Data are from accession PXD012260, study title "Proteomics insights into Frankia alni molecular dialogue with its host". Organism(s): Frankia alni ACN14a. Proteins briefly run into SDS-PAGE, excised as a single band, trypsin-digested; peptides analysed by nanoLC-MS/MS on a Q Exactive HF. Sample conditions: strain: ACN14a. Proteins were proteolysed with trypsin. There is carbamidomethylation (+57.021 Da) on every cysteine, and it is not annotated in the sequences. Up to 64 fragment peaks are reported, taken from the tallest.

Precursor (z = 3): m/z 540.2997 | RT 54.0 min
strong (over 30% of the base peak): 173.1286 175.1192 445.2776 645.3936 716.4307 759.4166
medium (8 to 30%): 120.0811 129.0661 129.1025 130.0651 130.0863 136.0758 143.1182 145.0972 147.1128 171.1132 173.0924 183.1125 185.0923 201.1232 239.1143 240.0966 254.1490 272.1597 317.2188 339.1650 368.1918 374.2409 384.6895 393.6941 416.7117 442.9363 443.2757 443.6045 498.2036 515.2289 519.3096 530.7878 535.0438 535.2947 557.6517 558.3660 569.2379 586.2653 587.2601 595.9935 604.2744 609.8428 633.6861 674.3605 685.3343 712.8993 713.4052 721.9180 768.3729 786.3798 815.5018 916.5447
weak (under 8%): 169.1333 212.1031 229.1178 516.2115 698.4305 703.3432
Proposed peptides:
1) QTAMTAVTVASLAGGLK (confidence 99%)
Formula: C69H123N19O23S
Monoisotopic mass: 1617.8760 Da
Precursor error: +0.8 ppm
Bonds covered: 10 of 16
Protein match: Sugar transporter sugar binding protein (FRAAL0960, Q0RS39)
Organism: Frankia alni
Measured neutral mass: 1617.877 Da
Stretches of unproven order: Q1-A6, G15-L16
Ions assigned:
147.1128,y1
317.2188,y3
374.2409,y4
445.2776,y5
558.3660,y6
645.3936,y7
716.4307,y8
815.5018,y9
916.5447,y10
604.2744,b6
703.3432,b7
129.1025,y1-H2O
130.0863,y1-NH3
698.4305,y8-H2O
212.1031,b2-H2O
515.2289,b5-H2O
516.2115,b5-NH3
586.2653,b6-H2O
685.3343,b7-H2O
786.3798,b8-H2O
254.1490,internal TAV-H2O
272.1597,internal TAV